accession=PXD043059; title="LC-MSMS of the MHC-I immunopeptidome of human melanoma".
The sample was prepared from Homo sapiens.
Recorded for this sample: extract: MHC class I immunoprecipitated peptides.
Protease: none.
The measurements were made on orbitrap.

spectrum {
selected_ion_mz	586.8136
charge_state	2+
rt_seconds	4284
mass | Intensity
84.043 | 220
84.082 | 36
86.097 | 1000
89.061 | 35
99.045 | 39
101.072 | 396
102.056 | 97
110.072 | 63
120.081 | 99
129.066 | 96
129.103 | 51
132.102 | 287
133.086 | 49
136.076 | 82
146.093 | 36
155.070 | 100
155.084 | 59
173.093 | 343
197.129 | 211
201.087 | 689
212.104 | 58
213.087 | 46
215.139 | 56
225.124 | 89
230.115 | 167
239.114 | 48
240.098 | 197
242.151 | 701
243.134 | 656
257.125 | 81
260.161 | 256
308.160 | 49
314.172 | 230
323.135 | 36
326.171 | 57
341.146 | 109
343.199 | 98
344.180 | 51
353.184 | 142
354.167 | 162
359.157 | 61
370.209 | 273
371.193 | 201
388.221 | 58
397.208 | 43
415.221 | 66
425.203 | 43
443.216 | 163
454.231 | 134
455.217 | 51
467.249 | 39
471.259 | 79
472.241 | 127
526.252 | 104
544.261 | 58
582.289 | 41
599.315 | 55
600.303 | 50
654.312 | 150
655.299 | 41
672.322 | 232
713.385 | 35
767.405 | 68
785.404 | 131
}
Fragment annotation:
84.04	immonium E-H2O
86.10	immonium L/I
101.07	immonium Q
102.06	immonium E
132.10	y1
173.09	a2
201.09	b2
212.10	TQ-H2O internal
230.12	TQ internal
242.15	y2-H2O
243.13	y2-NH3
257.13	QQ internal
260.16	y2
314.17	b3
326.17	LET-H2O internal
341.15	ETQ-H2O internal
343.20	TQL internal
344.18	LET internal
359.16	ETQ internal
370.21	y3-H2O
371.19	y3-NH3
388.22	y3
415.22	a4
425.20	b4-H2O
443.22	b4
471.26	TQLQ internal
472.24	LETQ internal
526.25	b5-H2O
544.26	b5
654.31	b6-H2O
655.30	b6-NH3
672.32	b6
713.39	y6-NH3
785.40	b7
Peptide matches:
- AELETQLQQI	99%
PTMs: none; Precursor error: +3.6 ppm; Backbone bonds with an ion: 8 of 9; Source protein: Nuclear distribution protein nudE homolog 1 (NDE1, Q9NXR1); Location: 48-57; Taxon: Homo sapiens; Neutral mass: 1171.613 Da; Residues the ladder does not order: A1-E2